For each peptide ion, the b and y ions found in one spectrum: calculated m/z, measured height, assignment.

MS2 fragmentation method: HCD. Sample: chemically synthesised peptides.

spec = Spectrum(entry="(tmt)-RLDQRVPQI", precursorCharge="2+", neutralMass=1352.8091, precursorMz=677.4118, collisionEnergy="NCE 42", masses=[132.102, 260.160, 357.213, 371.724, 386.271, 449.775, 456.282, 499.355, 547.835, 611.865, 614.382, 740.441, 742.441, 855.468, 968.552], heights=[2, 10, 53, 5, 29, 52, 8, 5, 8, 10, 100, 84, 13, 10, 10], annotation=["y1", "y2", "y3", "b4++", "b1", "b5++", "y4", "b2", "b7++", "b8++", "b3", "y6", "b4", "y7", "y8"])

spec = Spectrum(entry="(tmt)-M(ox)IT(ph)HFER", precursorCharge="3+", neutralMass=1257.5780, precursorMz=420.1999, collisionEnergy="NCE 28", masses=[175.119, 226.119, 294.648, 304.162, 377.206, 404.685, 451.230, 490.290, 588.289], heights=[16, 2, 31, 18, 29, 1, 100, 8, 21], annotation=["y1", "y3++", "y4++", "y2", "b1", "b4++", "y3", "b2", "y4"])

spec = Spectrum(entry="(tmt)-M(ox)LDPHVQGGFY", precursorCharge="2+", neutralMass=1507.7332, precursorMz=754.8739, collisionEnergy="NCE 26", masses=[377.206, 420.218, 443.193, 469.752, 490.290, 533.781, 562.292, 571.251, 590.803, 605.317, 664.337, 670.320, 702.369, 807.378, 839.428, 904.431, 938.497], heights=[1, 12, 1, 7, 1, 17, 6, 12, 16, 100, 23, 5, 2, 2, 12, 78, 16], annotation=["b1", "b5++", "y4", "b6++", "b2", "b7++", "b8++", "y5", "b9++", "b3", "b10++", "y6", "b4", "y7", "b5", "y8", "b6"])

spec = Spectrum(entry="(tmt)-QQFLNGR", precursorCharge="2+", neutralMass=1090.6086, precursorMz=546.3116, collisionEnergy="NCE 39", masses=[175.119, 232.140, 346.183, 358.229, 459.267, 486.287, 606.336, 633.356, 734.394, 746.440, 860.483], heights=[71, 18, 14, 68, 20, 100, 30, 83, 35, 38, 22], annotation=["y1", "y2", "y3", "b1", "y4", "b2", "y5", "b3", "y6", "b4", "b5"])

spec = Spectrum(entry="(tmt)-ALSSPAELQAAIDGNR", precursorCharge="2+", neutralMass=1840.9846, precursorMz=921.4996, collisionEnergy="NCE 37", masses=[175.119, 289.162, 301.207, 346.183, 414.291, 461.210, 501.323, 574.294, 588.355, 645.331, 716.369, 756.445, 844.427, 885.488, 957.511, 998.572, 1086.554, 1126.631, 1157.591, 1197.668, 1254.644, 1268.705, 1341.676, 1381.789, 1428.708, 1496.816, 1541.792, 1667.880], heights=[18, 1, 49, 100, 29, 6, 28, 3, 24, 6, 7, 12, 5, 27, 12, 10, 4, 8, 4, 5, 23, 5, 8, 1, 16, 5, 9, 3], annotation=["y1", "y2", "b1", "y3", "b2", "y4", "b3", "y5", "b4", "y6", "y7", "b6", "y8", "b7", "y9", "b8", "y10", "b9", "y11", "b10", "y12", "b11", "y13", "b12", "y14", "b13", "y15", "b15"])

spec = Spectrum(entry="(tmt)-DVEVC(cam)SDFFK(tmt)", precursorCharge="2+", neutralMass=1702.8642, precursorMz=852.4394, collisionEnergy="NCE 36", masses=[345.197, 376.276, 444.266, 523.344, 573.308, 670.413, 672.377, 785.440, 832.407, 872.472, 919.439, 1032.502, 1034.466, 1131.571, 1181.535, 1260.613, 1328.603, 1359.682], heights=[91, 96, 27, 28, 100, 70, 46, 14, 19, 27, 9, 44, 77, 24, 18, 20, 12, 14], annotation=["b1", "y1", "b2", "y2", "b3", "y3", "b4", "y4", "b5", "y5", "b6", "y6", "b7", "y7", "b8", "y8", "b9", "y9"])

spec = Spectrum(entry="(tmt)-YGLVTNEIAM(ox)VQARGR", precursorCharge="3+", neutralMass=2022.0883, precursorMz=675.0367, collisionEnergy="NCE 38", masses=[175.119, 194.624, 232.140, 294.172, 343.706, 388.242, 393.234, 417.224, 450.255, 452.743, 459.279, 509.285, 563.339, 587.337, 662.407, 681.351, 686.406, 730.886, 763.455, 815.938, 877.498, 904.478, 924.996, 1006.541, 1119.625, 1190.662], heights=[33, 2, 23, 7, 21, 4, 26, 1, 27, 2, 8, 8, 94, 15, 100, 2, 16, 3, 47, 5, 36, 4, 3, 61, 8, 6], annotation=["y1", "y3++", "y2", "y5++", "y6++", "y3", "b1", "y7++", "b2", "y8++", "y4", "y9++", "b3", "y5", "b4", "y12++", "y6", "y13++", "b5", "y15++", "b6", "y8", "b15++", "b7", "b8", "b9"])